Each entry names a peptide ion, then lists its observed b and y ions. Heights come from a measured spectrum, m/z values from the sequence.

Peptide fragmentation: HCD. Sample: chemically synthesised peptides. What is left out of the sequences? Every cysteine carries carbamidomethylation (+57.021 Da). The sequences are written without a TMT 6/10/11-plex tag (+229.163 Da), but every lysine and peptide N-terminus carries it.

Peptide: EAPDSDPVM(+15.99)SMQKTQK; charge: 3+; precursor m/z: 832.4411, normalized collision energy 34
359.213[38] <b1>; 376.276[19] <y1>; 430.250[44] <b2>; 504.334[12] <y2>; 545.853[6] <y5^2>
605.382[12] <y3>; 611.373[6] <y6^2>; 642.330[25] <b4>; 654.889[12] <y7^2>; 826.467[69] <y10^2>
844.389[100] <b6>; 927.497[6] <y12^2>; 1033.537[6] <y14^2>

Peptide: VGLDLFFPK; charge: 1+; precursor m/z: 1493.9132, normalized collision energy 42
329.239[16] <b1>; 376.276[10] <y1>; 386.260[18] <b2>; 473.328[26] <y2>; 499.344[9] <b3>
614.371[100] <b4>; 620.397[3] <y3>; 727.455[13] <b5>; 874.524[4] <b6>; 880.549[1] <y5>

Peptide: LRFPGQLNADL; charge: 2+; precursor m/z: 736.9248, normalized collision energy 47
132.102[37] <y1>; 247.129[21] <y2>; 343.254[52] <b1>; 400.753[37] <b5^2>; 464.782[100] <b6^2>
499.355[44] <b2>; 521.324[15] <b7^2>; 578.345[35] <b8^2>; 646.424[13] <b3>; 671.377[4] <b10^2>
800.498[52] <b5>; 928.557[50] <b6>; 1041.641[6] <b7>

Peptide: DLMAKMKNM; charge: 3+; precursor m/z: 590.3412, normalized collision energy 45
150.058[1] <y1>; 264.101[2] <y2>; 345.197[100] <b1>; 458.281[49] <b2>; 509.312[14] <b5^2>
555.332[2] <y5^2>; 574.832[5] <b6^2>; 589.322[39] <b3>; 590.851[8] <y6^2>; 621.359[19] <y3>
656.371[4] <y7^2>; 660.359[23] <b4>; 712.913[6] <y8^2>; 752.400[14] <y4>; 1311.735[2] <y7>

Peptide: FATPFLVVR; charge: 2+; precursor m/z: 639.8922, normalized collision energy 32
175.119[75] <y1>; 274.187[8] <y2>; 377.239[40] <b1>; 448.276[37] <b2>; 549.323[54] <b3>
730.461[65] <y6>; 793.445[79] <b5>; 831.509[50] <y7>; 902.546[73] <y8>; 906.529[100] <b6>
1005.597[76] <b7>; 1104.666[56] <b8>

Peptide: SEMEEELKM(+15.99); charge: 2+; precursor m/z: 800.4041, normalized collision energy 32
166.053[2] <y1>; 317.202[16] <b1>; 446.245[42] <b2>; 523.311[7] <y2>; 577.285[23] <b3>
636.395[7] <y3>; 706.328[36] <b4>; 717.881[100] <b8^2>; 765.438[8] <y4>; 835.370[46] <b5>
894.480[6] <y5>; 964.413[90] <b6>; 1023.523[4] <y6>; 1077.497[56] <b7>; 1154.563[5] <y7>
1283.606[2] <y8>